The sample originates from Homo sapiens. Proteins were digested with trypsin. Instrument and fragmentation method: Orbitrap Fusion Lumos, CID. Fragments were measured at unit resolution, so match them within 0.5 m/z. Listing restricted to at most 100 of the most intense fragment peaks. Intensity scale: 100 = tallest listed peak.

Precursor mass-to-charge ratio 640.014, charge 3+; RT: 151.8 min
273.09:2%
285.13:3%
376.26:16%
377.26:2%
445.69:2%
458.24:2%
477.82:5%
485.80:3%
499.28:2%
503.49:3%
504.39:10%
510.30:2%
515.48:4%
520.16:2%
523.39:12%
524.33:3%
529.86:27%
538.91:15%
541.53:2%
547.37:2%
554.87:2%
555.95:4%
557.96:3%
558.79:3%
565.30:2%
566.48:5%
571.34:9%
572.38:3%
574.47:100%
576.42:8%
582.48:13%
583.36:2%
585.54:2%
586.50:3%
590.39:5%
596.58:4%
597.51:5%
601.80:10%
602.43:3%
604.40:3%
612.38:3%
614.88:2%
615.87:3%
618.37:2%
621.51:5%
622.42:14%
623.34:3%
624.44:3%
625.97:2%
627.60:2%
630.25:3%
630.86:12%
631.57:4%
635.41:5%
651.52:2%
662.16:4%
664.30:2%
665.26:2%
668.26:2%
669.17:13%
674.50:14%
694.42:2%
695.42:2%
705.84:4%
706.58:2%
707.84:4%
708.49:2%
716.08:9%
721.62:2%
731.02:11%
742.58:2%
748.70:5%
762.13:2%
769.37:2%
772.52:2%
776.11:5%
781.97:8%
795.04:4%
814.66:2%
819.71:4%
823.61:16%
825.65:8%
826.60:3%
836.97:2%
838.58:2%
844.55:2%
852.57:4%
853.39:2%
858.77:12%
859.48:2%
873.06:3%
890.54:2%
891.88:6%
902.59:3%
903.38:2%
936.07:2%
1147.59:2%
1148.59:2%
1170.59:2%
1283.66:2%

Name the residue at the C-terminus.
That is lysine (K).

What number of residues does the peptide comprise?
It has 16 residues.

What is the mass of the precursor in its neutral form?
M = (m/z − 1.00728) × 3 = 1917.020 Da.

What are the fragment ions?
273.09 (b2), 376.26 (y1), 377.26 (y1+i), 504.39 (y2), 566.48 (y9^2), 571.34 (b5), 572.38 (b5+i), 630.86 (y10^2), 635.41 (y3), 674.50 (y11^2), 731.02 (y12^2), 795.04 (y13^2), 823.61 (y14^2), 873.06 (y15^2)

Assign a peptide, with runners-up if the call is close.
{"(+42.01)-MVGQLSEGAIAAIMQK(+229.16)": "99%"}

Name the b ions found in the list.
b2 and b5.

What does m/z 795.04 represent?
mz=795.04; ion=y13^2; description=the last 13 residues (QLSEGAIAAIMQK), charge 2+

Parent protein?
Replication protein A 70 kDa DNA-binding subunit (RPA1, P27694), residues 1 to 16.